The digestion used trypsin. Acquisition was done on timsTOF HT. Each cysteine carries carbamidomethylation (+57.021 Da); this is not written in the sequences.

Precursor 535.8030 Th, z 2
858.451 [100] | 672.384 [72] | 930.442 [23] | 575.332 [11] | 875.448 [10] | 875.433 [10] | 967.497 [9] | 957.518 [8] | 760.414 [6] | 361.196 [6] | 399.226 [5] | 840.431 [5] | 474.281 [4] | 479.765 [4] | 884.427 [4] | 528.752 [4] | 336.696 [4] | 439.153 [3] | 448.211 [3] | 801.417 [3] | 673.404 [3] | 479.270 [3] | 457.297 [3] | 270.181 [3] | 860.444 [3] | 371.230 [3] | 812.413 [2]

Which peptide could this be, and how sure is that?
{"LVGEPTLWR": "99%"}

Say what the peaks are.
b3 270.181 | y5²⁺ 336.696 | y2 361.196 | a4 371.230 | b4 399.226 | y3 474.281 | y4 575.332 | y5 672.384 | y6 801.417 | y7-H2O 840.431 | y7 858.451 | y8 957.518

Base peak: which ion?
The identity of the m/z 858.451 peak is y7: the last 7 residues (GEPTLWR), charge 1+.

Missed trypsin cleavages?
The peptide contains none.